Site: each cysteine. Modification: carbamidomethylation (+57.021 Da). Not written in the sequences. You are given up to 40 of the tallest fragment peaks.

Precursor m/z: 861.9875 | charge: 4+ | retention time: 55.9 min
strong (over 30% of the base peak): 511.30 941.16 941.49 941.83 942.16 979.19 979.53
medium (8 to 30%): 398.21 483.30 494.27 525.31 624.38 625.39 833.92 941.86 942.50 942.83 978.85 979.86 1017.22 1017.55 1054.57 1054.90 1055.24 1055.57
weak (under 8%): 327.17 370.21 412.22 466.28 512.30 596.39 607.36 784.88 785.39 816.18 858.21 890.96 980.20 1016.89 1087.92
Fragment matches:
466.28 → y3 +QYR
833.92 → y15^2
890.96 → y16^2 +L
941.49 → y24^3
979.19 → y25^3 +I
1016.89 → y26^3 +L
1054.90 → y27^3 +N
1087.92 → y28^3 +V
398.21 → b4
511.30 → b5 +L
624.38 → b6 +I
494.27 → b5-17
607.36 → b6-17
596.39 → a6
483.30 → a5 or b9^2
512.30 → b5 13C
625.39 → b6 13C
Call: LAVNLIPFPRLHFFLVGFAPLTSRGSQQYR 0.90
Modified residues: none | Elemental formula: C164H250N44O38 | Explained intensity: 41% | Backbone bonds with an ion: 8 of 29 | Order not shown by the fragments: L1-A2, P7-F14, V16-Q27, Q28-R30

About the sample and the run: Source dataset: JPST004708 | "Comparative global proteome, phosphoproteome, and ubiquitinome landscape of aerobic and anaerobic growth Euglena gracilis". This sample is of Euglena gracilis origin. Guanidine lysis, reduction/alkylation, methanol/chloroform precipitation, Trypsin/Lys-C digestion; K-epsilon-GG peptide immunoaffinity enrichment; nanoElute 2 LC with timsTOF HT, 60 min DDA, FragPipe search. Conditions of this sample: strain: NIES-48; material: cells; treatment: anaerobic (sealed, dark, no shaking, 2 days); medium: nitrogen-free modified Cramer-Myers medium pH 3.5; extract: K-epsilon-GG ubiquitin remnant peptide enrichment; method: timsTOF HT, 60 min gradient, DDA. The protease used was trypsin. Fragments were measured at unit resolution, so match them within 0.5 m/z.